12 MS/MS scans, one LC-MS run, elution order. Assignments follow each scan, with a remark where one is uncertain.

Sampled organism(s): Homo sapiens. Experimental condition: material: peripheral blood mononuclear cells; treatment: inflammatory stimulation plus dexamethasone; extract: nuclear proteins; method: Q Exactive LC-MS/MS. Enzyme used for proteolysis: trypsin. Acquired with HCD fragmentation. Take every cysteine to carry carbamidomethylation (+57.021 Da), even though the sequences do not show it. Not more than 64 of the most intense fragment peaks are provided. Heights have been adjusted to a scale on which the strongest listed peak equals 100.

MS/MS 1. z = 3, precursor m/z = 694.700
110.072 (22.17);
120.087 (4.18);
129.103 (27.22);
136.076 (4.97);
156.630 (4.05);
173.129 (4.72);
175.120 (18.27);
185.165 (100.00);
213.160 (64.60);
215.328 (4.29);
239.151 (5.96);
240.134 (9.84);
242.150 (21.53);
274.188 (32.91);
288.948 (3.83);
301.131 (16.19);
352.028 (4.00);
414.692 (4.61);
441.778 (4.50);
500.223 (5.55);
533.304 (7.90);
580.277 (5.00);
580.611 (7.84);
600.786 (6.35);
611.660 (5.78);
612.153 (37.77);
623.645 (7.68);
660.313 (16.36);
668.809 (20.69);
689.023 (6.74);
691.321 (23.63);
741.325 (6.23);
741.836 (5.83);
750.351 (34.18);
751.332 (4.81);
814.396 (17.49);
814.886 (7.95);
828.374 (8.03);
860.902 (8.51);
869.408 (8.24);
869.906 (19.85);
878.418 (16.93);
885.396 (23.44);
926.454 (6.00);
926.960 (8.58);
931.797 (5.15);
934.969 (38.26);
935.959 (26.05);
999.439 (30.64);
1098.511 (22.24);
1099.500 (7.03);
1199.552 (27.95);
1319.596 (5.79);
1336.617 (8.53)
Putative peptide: IVIQKYHTVKGHNCEVR as its M+1 isotope [unlikely, 35%]; else IVIQKYHTVKGHN[+0.9840]CEVR [unlikely, 30%]; else IVIQ[+0.9840]KYHTVKGHNCEVR [unlikely, 20%]
Measured neutral mass: 2081.078 Da (M+1 peak)
Annotated peaks, assuming the first: 175.120 y1, 274.188 y2, 750.351 y12^2, 814.396 y13^2, 878.418 y14^2, 934.969 y15^2, 213.160 b2, 1319.596 y11-NH3, 660.313 y11-NH3^2, 741.836 y12-NH3^2, 869.906 y14-NH3^2, 926.454 y15-NH3^2, 533.304 b9-NH3^2, 185.165 a2, 242.150 internal-IQ, 110.072 H immonium, 136.076 Y immonium, 926.960 y15-NH3^2+i

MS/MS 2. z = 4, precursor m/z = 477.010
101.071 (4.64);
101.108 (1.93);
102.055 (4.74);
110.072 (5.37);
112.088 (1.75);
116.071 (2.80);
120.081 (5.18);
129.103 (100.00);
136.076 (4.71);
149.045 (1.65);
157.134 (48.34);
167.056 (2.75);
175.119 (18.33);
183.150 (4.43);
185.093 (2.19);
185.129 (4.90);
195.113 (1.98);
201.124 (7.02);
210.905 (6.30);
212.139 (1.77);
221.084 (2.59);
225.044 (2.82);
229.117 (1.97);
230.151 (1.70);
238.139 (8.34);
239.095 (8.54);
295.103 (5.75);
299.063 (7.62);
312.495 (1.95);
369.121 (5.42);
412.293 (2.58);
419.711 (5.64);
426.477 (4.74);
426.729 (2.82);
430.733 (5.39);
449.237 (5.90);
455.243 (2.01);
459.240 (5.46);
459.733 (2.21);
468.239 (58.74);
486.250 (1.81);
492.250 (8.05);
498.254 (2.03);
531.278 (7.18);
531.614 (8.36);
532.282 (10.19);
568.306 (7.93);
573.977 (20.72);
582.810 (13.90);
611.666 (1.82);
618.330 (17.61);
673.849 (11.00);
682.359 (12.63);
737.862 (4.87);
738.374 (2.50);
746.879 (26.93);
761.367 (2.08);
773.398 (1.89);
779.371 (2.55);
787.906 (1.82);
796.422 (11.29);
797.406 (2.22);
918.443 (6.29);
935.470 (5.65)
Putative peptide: AIKVEQATKPSFESGRR as its M+1 isotope [probable, 90%]
Formula: C82H138N26O26; Theoretical neutral mass: 1903.0276 Da; Measured neutral mass: 1904.011 Da (M+1 peak)
Annotated peaks: 175.119 y1, 238.139 y4^2, 419.711 y7^2, 935.470 y8, 468.239 y8^2, 312.495 y8^3, 532.282 y9^2, 582.810 y10^2, 618.330 y11^2, 682.359 y12^2, 455.243 y12^3, 746.879 y13^2, 498.254 y13^3, 796.422 y14^2, 531.278 y14^3, 573.977 y15^3, 430.733 y15^4, 611.666 y16^3, 185.129 b2, 412.293 b4, 918.443 y8-NH3, 459.240 y8-H2O^2, 673.849 y12-NH3^2, 738.374 y13-NH3^2, 787.906 y14-NH3^2, 157.134 a2, 185.093 internal-PS, 201.124 internal-VE-CO, 212.139 internal-TK-H2O, 229.117 internal-VE, 230.151 internal-TK, 101.071 Q immonium, 101.108 K immonium, 102.055 E immonium, 112.088 R-NH3 immonium, 120.081 F immonium, 531.614 y14^3+i

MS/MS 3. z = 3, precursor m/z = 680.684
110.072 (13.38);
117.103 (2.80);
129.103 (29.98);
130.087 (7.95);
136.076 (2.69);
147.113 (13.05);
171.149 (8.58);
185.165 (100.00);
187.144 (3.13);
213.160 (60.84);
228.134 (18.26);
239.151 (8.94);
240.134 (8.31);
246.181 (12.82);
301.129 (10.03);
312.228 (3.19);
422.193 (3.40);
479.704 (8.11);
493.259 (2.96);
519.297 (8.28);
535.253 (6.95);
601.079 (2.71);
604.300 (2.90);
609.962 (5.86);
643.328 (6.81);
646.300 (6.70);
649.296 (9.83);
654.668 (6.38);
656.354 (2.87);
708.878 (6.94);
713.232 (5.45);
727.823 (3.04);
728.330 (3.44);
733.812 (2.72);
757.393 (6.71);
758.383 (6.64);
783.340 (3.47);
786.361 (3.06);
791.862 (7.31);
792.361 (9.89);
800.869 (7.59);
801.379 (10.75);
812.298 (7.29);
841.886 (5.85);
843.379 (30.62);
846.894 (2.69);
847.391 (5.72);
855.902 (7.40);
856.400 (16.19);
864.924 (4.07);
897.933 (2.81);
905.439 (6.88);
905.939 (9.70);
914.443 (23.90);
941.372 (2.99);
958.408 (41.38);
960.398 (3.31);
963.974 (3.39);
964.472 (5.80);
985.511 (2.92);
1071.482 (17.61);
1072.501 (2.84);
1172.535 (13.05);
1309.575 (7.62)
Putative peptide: IVVQKYHTIN[+0.9840]GHNCEVK [confident, 99%]
Formula: C89H142N26O27S; Theoretical neutral mass: 2039.0258 Da; Measured neutral mass: 2039.030 Da
Annotated peaks: 147.113 y1, 246.181 y2, 535.253 y4, 649.296 y5, 786.361 y6, 843.379 y7, 422.193 y7^2, 958.408 y8, 479.704 y8^2, 1071.482 y9, 1172.535 y10, 1309.575 y11, 800.869 y13^2, 914.443 y15^2, 609.962 y15^3, 963.974 y16^2, 213.160 b2, 312.228 b3, 897.933 b15^2, 129.103 y1-H2O, 130.087 y1-NH3, 941.372 y8-NH3, 646.300 y11-H2O^2, 727.823 y12-H2O^2, 728.330 y12-NH3^2, 791.862 y13-H2O^2, 792.361 y13-NH3^2, 855.902 y14-H2O^2, 856.400 y14-NH3^2, 905.439 y15-H2O^2, 905.939 y15-NH3^2, 185.165 a2, 228.134 internal-VQ, 301.129 internal-YH, 110.072 H immonium, 136.076 Y immonium, 964.472 y16^2+i

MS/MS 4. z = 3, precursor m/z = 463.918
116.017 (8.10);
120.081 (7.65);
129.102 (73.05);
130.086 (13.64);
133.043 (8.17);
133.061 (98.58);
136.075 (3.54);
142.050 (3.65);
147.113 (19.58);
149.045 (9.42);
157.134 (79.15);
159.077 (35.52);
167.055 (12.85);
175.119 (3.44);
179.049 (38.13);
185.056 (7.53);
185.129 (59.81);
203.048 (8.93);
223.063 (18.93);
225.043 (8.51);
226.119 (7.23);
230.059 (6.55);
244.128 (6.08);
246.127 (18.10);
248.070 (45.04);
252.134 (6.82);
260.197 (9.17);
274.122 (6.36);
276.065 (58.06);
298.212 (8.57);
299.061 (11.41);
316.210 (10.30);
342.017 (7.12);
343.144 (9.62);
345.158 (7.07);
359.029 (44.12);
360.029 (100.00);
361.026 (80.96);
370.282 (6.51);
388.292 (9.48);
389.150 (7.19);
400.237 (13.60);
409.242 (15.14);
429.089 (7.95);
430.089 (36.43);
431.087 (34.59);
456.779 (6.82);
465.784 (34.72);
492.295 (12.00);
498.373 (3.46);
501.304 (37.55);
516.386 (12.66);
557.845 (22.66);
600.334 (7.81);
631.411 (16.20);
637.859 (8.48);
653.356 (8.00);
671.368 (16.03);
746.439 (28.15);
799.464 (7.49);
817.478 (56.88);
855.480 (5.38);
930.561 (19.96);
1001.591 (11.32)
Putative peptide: N[+0.9840]CLALADDKKLK [confident, 99%]
Formula: C59H104N16O20S; Theoretical neutral mass: 1388.7334 Da; Measured neutral mass: 1388.732 Da
Annotated peaks: 147.113 y1, 260.197 y2, 388.292 y3, 516.386 y4, 631.411 y5, 316.210 y5^2, 746.439 y6, 817.478 y7, 409.242 y7^2, 930.561 y8, 465.784 y8^2, 1001.591 y9, 501.304 y9^2, 557.845 y10^2, 637.859 y11^2, 276.065 b2, 389.150 b3, 129.102 y1-H2O, 130.086 y1-NH3, 370.282 y3-H2O, 498.373 y4-H2O, 799.464 y7-H2O, 400.237 y7-H2O^2, 456.779 y8-H2O^2, 492.295 y9-H2O^2, 248.070 a2, 298.212 internal-LAL, 345.158 internal-CLA, 133.043 C(cam) immonium

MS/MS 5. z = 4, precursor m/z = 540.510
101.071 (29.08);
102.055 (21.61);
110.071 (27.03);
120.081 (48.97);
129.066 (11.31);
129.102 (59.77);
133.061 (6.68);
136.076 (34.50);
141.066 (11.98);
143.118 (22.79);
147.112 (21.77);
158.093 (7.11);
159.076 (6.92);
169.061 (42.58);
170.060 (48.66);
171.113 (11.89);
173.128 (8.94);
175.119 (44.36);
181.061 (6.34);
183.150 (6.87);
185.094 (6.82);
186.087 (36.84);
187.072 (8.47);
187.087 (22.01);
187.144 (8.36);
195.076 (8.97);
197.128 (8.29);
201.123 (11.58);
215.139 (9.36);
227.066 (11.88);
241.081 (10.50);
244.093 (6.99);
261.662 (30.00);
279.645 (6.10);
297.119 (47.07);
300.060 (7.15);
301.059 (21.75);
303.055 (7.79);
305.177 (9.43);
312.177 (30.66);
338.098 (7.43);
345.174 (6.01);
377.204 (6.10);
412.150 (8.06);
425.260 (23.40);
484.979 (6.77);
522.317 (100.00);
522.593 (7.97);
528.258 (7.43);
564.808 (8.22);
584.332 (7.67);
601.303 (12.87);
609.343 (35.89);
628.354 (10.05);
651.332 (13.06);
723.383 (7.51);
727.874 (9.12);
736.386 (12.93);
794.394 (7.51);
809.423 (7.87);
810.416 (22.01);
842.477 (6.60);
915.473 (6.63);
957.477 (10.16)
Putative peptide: EGQEDQGLTKDFSNSPLHR as its M+1 isotope [probable, 90%]
Formula: C90H140N28O34; Theoretical neutral mass: 2157.0087 Da; Measured neutral mass: 2158.011 Da (M+1 peak)
Annotated peaks: 175.119 y1, 312.177 y2, 425.260 y3, 522.317 y4, 261.662 y4^2, 609.343 y5, 305.177 y5^2, 723.383 y6, 810.416 y7, 957.477 y8, 651.332 y11^2, 736.386 y13^2, 187.072 b2, 158.093 y1-NH3, 528.258 y9-NH3^2, 727.874 y13-NH3^2, 169.061 b2-H2O, 297.119 b3-H2O, 102.055 a1, 159.076 a2, 143.118 internal-GL-CO, 171.113 internal-GL, 185.094 internal-SP, 186.087 internal-GQ, 187.144 internal-LT-CO, 197.128 internal-LT-H2O, 215.139 internal-LT, 244.093 internal-DQ, 345.174 internal-TKD, 101.071 Q immonium, 110.071 H immonium, 120.081 F immonium

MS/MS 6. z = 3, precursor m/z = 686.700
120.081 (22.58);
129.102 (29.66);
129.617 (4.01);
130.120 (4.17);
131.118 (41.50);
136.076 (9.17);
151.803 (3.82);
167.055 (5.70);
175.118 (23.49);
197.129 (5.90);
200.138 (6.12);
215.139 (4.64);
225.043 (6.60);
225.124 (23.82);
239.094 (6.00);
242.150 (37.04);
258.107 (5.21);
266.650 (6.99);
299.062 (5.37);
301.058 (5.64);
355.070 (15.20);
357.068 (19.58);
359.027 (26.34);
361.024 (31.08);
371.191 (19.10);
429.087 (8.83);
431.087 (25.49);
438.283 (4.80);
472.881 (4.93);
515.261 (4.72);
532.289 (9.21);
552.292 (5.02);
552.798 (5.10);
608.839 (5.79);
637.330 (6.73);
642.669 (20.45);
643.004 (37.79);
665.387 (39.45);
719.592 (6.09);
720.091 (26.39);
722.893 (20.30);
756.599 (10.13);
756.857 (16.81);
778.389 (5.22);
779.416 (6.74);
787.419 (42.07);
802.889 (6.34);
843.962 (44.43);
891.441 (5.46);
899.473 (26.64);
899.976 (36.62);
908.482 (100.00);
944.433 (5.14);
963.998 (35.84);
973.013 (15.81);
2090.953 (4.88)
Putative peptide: IQELEDLLAKEKDNSRR as its M+1 isotope [probable, 90%]
Formula: C86H149N27O31; Theoretical neutral mass: 2056.0913 Da; Measured neutral mass: 2057.078 Da (M+1 peak)
Annotated peaks: 175.118 y1, 532.289 y4, 266.650 y4^2, 552.292 y9^2, 608.839 y10^2, 665.387 y11^2, 722.893 y12^2, 787.419 y13^2, 843.962 y14^2, 908.482 y15^2, 242.150 b2, 371.191 b3, 515.261 y4-NH3, 899.473 y15-H2O^2, 899.976 y15-NH3^2, 963.998 y16-NH3^2, 225.124 b2-NH3, 200.138 internal-AK, 258.107 internal-QE, 552.798 y9^2+i

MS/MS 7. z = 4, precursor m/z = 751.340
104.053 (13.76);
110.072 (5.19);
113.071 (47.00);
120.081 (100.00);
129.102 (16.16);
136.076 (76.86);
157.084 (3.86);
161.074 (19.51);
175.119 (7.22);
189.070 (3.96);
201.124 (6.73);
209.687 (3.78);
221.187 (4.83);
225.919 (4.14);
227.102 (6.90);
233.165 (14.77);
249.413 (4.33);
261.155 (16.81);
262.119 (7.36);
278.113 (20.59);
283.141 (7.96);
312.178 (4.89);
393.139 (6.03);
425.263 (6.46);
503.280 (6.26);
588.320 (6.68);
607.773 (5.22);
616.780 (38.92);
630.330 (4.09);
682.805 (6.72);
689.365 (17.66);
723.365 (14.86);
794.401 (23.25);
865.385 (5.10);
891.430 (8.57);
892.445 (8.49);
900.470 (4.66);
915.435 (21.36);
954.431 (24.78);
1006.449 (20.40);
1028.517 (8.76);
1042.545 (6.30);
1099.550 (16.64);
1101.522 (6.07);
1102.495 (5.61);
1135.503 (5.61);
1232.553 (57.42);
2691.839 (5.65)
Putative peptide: GMDIERVNIAFNYDMPEDSDTYLHR as its M+1 isotope [possible, 45%]; else GMDIERVNIAFN[+0.9840]YDMPEDSDTYLHR [possible, 45%]
The extra dalton could be deamidation or an isotope peak.
Measured neutral mass: 3001.331 Da (M+1 peak)
Annotated peaks, assuming the first: 175.119 y1, 312.178 y2, 425.263 y3, 588.320 y4, 689.365 y5, 891.430 y7, 1006.449 y8, 1135.503 y9, 1232.553 y10, 616.780 y10^2, 189.070 b2, 915.435 b8, 1028.517 b9, 1099.550 b10, 607.773 y10-H2O^2, 161.074 a2, 227.102 internal-PE, 262.119 internal-FN, 278.113 internal-NY, 393.139 internal-NYD, 104.053 M immonium, 110.072 H immonium, 120.081 F immonium, 136.076 Y immonium

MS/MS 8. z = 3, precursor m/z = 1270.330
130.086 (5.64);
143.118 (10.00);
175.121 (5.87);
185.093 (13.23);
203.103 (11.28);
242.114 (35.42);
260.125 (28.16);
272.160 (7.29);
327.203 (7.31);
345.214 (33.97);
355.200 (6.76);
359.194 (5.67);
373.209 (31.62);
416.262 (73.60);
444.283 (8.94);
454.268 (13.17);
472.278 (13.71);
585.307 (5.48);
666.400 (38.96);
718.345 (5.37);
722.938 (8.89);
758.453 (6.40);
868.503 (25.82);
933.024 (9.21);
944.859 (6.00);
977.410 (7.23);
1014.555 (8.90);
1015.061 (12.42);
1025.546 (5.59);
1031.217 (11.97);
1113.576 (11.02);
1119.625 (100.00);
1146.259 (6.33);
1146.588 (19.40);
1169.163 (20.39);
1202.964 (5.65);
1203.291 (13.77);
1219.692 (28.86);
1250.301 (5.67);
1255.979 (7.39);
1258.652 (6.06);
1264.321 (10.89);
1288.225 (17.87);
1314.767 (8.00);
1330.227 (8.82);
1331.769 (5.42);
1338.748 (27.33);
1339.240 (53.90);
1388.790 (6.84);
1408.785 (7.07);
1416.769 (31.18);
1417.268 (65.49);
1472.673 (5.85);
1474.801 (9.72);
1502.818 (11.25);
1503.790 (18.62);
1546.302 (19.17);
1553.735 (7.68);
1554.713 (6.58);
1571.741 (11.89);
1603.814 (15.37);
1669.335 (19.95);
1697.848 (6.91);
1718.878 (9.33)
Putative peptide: TTGIVMDSGDGVTHTVPIYEGYALPHAILRLDLAGR [confident, 99%]
Formula: C169H270N46O52S; Theoretical neutral mass: 3807.9618 Da; Measured neutral mass: 3807.968 Da
Annotated peaks: 175.121 y1, 416.262 y4, 1331.769 y12, 666.400 y12^2, 722.938 y13^2, 758.453 y14^2, 868.503 y16^2, 933.024 y17^2, 1014.555 y18^2, 1119.625 y20^2, 1169.163 y21^2, 1219.692 y22^2, 1288.225 y23^2, 1338.748 y24^2, 1416.769 y26^2, 1502.818 y28^2, 1546.302 y29^2, 1603.814 y30^2, 1669.335 y31^2, 1718.878 y32^2, 1202.964 y34^3, 203.103 b2, 260.125 b3, 373.209 b4, 472.278 b5, 718.345 b7, 977.410 b10, 1472.673 b15, 1571.741 b16, 1314.767 y12-NH3, 1330.227 y24-NH3^2, 185.093 b2-H2O, 242.114 b3-H2O, 355.200 b4-H2O, 454.268 b5-H2O, 585.307 b6-H2O, 1553.735 b16-H2O, 345.214 a4, 444.283 a5, 1264.321 precursor-H2O^3, 272.160 internal-TGI, 1015.061 y18^2+i, 1203.291 y34^3+i, 1339.240 y24^2+i, 1417.268 y26^2+i

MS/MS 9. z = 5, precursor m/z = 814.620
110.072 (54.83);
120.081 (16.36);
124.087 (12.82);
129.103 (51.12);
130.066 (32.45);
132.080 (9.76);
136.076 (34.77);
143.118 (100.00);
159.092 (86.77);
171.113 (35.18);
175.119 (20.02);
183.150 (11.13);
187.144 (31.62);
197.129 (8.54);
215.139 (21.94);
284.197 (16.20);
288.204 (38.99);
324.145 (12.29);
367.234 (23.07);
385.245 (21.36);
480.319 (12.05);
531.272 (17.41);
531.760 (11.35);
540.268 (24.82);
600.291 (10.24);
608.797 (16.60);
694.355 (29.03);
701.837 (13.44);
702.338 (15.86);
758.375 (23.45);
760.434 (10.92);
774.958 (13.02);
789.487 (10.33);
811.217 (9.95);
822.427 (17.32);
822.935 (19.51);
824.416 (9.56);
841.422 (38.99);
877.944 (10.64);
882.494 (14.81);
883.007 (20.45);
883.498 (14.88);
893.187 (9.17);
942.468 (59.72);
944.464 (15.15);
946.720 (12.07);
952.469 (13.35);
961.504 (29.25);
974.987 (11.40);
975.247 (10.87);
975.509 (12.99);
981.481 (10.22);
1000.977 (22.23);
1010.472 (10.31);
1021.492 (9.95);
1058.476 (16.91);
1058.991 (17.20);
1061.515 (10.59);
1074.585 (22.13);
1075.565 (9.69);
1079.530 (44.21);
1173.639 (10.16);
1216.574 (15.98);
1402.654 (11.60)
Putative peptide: GILTLKYPIEHGIVTNWDDMEKIWHHTFYNELR [probable, 90%]
Formula: C189H278N48O51S; Theoretical neutral mass: 4068.0356 Da; Measured neutral mass: 4068.064 Da
Annotated peaks: 175.119 y1, 288.204 y2, 694.355 y5, 841.422 y6, 942.468 y7, 1079.530 y8, 540.268 y8^2, 608.797 y9^2, 701.837 y10^2, 758.375 y11^2, 822.427 y12^2, 952.469 y14^2, 171.113 b2, 284.197 b3, 385.245 b4, 789.487 b7, 1061.515 y8-H2O, 531.760 y8-NH3^2, 877.944 y13-H2O^2, 1000.977 y15-H2O^2, 1058.991 y16-NH3^2, 367.234 b4-H2O, 480.319 b5-H2O, 143.118 a2, 811.217 precursor-NH3^5, 187.144 internal-LT-CO, 197.129 internal-LT-H2O, 215.139 internal-LT, 324.145 internal-WH, 110.072 H immonium, 120.081 F immonium, 136.076 Y immonium, 159.092 W immonium, 702.338 y10^2+i, 822.935 y12^2+i

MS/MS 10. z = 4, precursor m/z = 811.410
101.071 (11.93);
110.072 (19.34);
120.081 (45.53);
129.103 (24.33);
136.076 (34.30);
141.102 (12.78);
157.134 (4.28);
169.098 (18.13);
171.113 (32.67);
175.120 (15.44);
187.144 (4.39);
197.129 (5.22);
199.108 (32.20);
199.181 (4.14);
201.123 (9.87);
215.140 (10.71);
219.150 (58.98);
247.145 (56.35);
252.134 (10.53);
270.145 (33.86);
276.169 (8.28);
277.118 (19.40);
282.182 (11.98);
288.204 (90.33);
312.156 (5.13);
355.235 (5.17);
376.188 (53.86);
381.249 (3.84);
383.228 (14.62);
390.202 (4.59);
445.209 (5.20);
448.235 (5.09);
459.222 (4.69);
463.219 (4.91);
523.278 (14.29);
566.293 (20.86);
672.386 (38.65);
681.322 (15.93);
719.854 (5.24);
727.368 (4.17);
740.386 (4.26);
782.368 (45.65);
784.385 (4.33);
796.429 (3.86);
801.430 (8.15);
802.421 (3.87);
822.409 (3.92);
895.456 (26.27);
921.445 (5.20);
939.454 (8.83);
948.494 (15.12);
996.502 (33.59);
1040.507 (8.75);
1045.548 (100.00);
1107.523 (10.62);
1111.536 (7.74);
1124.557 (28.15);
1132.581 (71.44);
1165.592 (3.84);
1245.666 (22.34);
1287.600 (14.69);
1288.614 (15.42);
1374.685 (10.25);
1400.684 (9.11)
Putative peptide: TPALVFEHVNNTDFKQLYQTLTDYDIR as its M+1 isotope [probable, 90%]
Formula: C147H221N37O46; Theoretical neutral mass: 3240.6091 Da; Measured neutral mass: 3241.611 Da (M+1 peak)
Annotated peaks: 175.120 y1, 288.204 y2, 566.293 y4, 681.322 y5, 782.368 y6, 996.502 y8, 1124.557 y9, 1287.600 y10, 1400.684 y11, 199.108 b2, 270.145 b3, 383.228 b4, 895.456 b8, 448.235 b8^2, 719.854 b13^2, 1107.523 y9-NH3, 252.134 b3-H2O, 740.386 b7-H2O, 784.385 b14-H2O^2, 1165.592 b20-NH3^2, 171.113 a2, 355.235 a4, 141.102 internal-PA-CO, 169.098 internal-PA, 187.144 internal-TL-CO, 197.129 internal-TL-H2O, 215.140 internal-TL, 219.150 internal-VF-CO, 247.145 internal-VF, 276.169 internal-FK, 277.118 internal-FE, 282.182 internal-PAL, 376.188 internal-VFE, 381.249 internal-PALV, 101.071 Q immonium, 110.072 H immonium, 120.081 F immonium, 136.076 Y immonium, 1288.614 y10+i

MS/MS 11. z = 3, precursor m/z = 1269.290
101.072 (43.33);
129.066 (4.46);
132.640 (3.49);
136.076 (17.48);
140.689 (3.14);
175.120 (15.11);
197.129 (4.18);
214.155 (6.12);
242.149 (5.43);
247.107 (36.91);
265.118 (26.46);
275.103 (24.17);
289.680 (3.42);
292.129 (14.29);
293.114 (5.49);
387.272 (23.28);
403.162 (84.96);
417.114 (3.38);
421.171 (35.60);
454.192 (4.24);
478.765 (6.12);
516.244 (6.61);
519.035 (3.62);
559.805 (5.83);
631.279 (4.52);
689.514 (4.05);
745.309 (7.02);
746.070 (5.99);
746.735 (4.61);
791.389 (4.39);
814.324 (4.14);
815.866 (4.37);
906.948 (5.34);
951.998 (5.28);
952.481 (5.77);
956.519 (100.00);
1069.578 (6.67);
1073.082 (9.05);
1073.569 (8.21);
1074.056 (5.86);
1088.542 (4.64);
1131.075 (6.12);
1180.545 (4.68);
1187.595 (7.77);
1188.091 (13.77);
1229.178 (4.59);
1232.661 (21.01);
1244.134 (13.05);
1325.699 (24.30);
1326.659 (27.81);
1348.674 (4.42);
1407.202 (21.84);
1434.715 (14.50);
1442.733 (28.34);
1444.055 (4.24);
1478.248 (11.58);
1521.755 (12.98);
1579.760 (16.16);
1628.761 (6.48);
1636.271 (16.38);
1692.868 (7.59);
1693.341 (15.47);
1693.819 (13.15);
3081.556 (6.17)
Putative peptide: EYQLNDSAAYYLNDLERIAQSDYIPTQQDVLR as its M+1 isotope [probable, 85%]
Formula: C167H254N44O58; Theoretical neutral mass: 3803.8279 Da; Measured neutral mass: 3804.848 Da (M+1 peak)
Annotated peaks: 175.120 y1, 387.272 y3, 956.519 y8, 478.765 y8^2, 1232.661 y10, 1434.715 y12, 951.998 y16^2, 1073.082 y18^2, 1187.595 y20^2, 1244.134 y21^2, 1325.699 y22^2, 1407.202 y23^2, 1442.733 y24^2, 1478.248 y25^2, 1521.755 y26^2, 1636.271 y28^2, 1692.868 y29^2, 293.114 b2, 421.171 b3, 275.103 b2-H2O, 403.162 b3-H2O, 516.244 b4-H2O, 631.279 b5-NH3, 745.309 b6-H2O, 1579.760 b27-NH3^2, 265.118 a2, 214.155 internal-QL-CO, 242.149 internal-QL, 292.129 internal-YQ, 101.072 Q immonium, 136.076 Y immonium, 1188.091 y20^2+i

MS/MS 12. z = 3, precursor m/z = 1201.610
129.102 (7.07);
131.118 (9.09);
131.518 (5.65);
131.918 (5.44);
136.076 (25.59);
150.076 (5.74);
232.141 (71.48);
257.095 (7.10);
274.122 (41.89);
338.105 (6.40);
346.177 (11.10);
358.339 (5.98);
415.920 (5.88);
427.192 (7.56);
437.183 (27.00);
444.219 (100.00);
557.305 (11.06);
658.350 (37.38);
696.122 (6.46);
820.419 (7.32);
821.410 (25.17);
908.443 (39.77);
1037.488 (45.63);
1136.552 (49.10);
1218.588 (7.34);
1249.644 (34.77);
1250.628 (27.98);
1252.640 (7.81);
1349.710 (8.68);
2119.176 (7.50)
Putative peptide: LCYVGYNIEQEQKLALETTVLVESYTLPDGR as its M+1 isotope [probable, 85%]
Formula: C160H253N39O53S; Theoretical neutral mass: 3600.8022 Da; Measured neutral mass: 3601.808 Da (M+1 peak)
Annotated peaks: 232.141 y2, 444.219 y4, 557.305 y5, 658.350 y6, 821.410 y7, 908.443 y8, 1037.488 y9, 1136.552 y10, 1249.644 y11, 274.122 b2, 437.183 b3, 427.192 y4-NH3, 136.076 Y immonium